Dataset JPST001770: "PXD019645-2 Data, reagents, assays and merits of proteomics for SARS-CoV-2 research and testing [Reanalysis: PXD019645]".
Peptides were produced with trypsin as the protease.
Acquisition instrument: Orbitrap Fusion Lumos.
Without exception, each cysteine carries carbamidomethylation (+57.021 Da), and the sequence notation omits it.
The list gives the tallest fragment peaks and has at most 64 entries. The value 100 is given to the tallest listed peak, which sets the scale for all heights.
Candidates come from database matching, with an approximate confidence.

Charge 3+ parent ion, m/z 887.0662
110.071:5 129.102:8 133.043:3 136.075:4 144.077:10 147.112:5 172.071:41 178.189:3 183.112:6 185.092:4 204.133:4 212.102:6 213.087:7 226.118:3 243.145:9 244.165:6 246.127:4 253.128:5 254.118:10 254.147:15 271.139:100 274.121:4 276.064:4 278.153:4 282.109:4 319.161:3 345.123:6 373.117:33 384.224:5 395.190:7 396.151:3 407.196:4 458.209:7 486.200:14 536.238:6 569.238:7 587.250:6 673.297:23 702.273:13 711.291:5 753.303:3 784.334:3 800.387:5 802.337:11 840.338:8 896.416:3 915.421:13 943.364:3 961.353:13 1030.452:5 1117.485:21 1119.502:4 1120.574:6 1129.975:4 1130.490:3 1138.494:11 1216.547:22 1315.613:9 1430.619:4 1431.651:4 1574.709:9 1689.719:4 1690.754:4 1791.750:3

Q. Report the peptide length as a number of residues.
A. It contains 24 residues.

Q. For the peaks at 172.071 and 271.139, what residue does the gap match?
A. Subtraction gives 99.068, which matches the residue mass of valine (V) (99.068).

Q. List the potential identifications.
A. NGVLPDCLTDGSDVVSDLEHEEMK (99%)

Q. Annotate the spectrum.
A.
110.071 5 Imm-H
129.102 8 y1-H2O
133.043 3 Imm-C(cam)
136.075 4 ?
144.077 10 a2
147.112 5 y1
172.071 41 b2
178.189 3 ?
183.112 6 ?
185.092 4 int(PD-CO)
204.133 4 ?
212.102 6 ?
213.087 7 int(PD)
226.118 3 ?
243.145 9 a3
244.165 6 ?
246.127 4 int(CL-CO)
253.128 5 b3-H2O
254.118 10 b3-NH3
254.147 15 ?
271.139 100 b3
274.121 4 int(CL)
276.064 4 int(DC)
278.153 4 y2
282.109 4 ?
319.161 3 ?
345.123 6 ?
373.117 33 int(PDC)
384.224 5 b4
395.190 7 ?
396.151 3 int(EHE)
407.196 4 y3
458.209 7 y7^2
486.200 14 int(LPDC)
536.238 6 y4
569.238 7 ?
587.250 6 int(PDCLT)
673.297 23 y5
702.273 13 int(PDCLTD)
711.291 5 ?
753.303 3 ?
784.334 3 y6-H2O
800.387 5 ?
802.337 11 y6
840.338 8 ?
896.416 3 ?
915.421 13 y7
943.364 3 ?
961.353 13 ?
1030.452 5 y8
1117.485 21 y9
1119.502 4 ?
1120.574 6 ?
1129.975 4 y20-NH3^2
1130.490 3 ?
1138.494 11 y20^2
1216.547 22 y10
1315.613 9 y11
1430.619 4 ?
1431.651 4 ?
1574.709 9 y14
1689.719 4 y15
1690.754 4 ?
1791.750 3 ?

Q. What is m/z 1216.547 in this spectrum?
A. Peak at m/z 1216.547, assigned y10: the last 10 residues (VSDLEHEEMK), charge 1+.

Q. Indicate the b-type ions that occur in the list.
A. b2, b3 and b4.

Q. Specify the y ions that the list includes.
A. y1, y2, y3, y4, y5, y6, y7, y8, y9, y10, y11, y14, y15 and y20.

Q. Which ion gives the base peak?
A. The m/z 271.139 peak is b3, meaning the first 3 residues (NGV), charge 1+.